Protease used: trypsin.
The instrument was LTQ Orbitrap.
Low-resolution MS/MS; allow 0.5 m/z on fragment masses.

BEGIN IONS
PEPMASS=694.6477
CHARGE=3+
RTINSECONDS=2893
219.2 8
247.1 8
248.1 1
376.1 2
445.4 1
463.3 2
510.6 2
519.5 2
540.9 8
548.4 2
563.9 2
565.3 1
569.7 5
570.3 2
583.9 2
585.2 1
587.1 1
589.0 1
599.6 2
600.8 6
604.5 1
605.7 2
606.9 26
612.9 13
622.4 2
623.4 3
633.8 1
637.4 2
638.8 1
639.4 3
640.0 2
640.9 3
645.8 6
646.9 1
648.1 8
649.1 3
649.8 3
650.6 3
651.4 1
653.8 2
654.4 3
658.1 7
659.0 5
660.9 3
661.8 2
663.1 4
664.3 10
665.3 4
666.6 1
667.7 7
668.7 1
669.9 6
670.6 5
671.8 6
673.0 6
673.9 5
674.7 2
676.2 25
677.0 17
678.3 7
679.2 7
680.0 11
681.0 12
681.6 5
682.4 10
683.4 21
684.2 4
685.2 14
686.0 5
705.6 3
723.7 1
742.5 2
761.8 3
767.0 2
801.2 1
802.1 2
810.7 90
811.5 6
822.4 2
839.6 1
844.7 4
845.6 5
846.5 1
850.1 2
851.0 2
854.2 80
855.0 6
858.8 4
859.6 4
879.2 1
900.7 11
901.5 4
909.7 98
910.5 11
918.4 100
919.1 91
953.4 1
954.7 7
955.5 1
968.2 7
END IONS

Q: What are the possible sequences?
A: FVESPIDQEQSHHNGSDR
Match confidence: near certain
Alternatives: n/a

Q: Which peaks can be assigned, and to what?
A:
| m/z | ion |
|---|---|
| 685.2 | y6 |
| 761.8 | y13(2+) |
| 810.7 | y14(2+) +P |
| 540.9 | y14(3+) |
| 854.2 | y15(2+) +S |
| 918.4 | y16(2+) +E |
| 612.9 | y16(3+) |
| 247.1 | b2 +FV |
| 376.1 | b3 +E |
| 463.3 | b4 +S |
| 219.2 | a2 |

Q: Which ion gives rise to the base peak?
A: The ion at m/z 918.4 is y16(2+), corresponding to the last 16 residues (ESPIDQEQSHHNGSDR), charge 2+.

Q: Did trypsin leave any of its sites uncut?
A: None present.

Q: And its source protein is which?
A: Diphthine methyltransferase (RRT2, P38332), residues 308 to 325.

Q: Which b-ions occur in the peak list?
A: b2, b3 and b4.